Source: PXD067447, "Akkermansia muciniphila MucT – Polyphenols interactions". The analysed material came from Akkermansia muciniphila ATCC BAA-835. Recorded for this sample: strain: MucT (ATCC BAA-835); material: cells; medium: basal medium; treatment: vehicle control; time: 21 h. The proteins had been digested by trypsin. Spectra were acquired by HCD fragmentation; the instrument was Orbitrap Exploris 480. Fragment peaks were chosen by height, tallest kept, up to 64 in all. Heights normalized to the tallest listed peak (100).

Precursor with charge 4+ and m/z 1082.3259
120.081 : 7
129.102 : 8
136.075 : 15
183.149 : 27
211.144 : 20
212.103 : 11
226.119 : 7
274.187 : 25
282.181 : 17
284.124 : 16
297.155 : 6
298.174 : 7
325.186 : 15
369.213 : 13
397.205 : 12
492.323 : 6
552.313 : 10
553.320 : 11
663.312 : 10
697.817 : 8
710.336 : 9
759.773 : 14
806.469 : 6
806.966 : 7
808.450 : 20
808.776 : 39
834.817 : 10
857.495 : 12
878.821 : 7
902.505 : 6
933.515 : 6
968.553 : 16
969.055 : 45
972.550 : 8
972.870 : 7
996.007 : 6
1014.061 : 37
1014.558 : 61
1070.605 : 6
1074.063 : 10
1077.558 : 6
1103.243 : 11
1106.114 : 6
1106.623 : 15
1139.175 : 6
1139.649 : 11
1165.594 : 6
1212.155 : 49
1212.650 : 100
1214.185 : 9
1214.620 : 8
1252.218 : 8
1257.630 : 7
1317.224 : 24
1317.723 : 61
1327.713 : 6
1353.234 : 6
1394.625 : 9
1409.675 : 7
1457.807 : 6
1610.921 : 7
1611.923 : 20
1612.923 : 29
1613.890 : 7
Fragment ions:
y2: 274.187
y15++: 857.495
y18++: 1014.061
y19++: 1070.605
y20++: 1106.114
y22++: 1212.155
y22+++: 808.450
y24++: 1317.224
y27++: 1457.807
b6: 663.312
b13-H2O: 1394.625
int. PLA: 282.181
int. PDA: 284.124
int. LSP: 298.174
int. ALSP: 369.213
int. IPDA: 397.205
int. YKLF: 552.313
imm. F: 120.081
imm. Y: 136.075
y18++ iso1: 1014.558
y20++ iso1: 1106.623
y22++ iso1: 1212.650
y24++ iso1: 1317.723
Top candidate: IFGDMVGEEYALSPLAPIPDALPTDPAKVALGYKLFHDVR
Confidence in the match: 0.60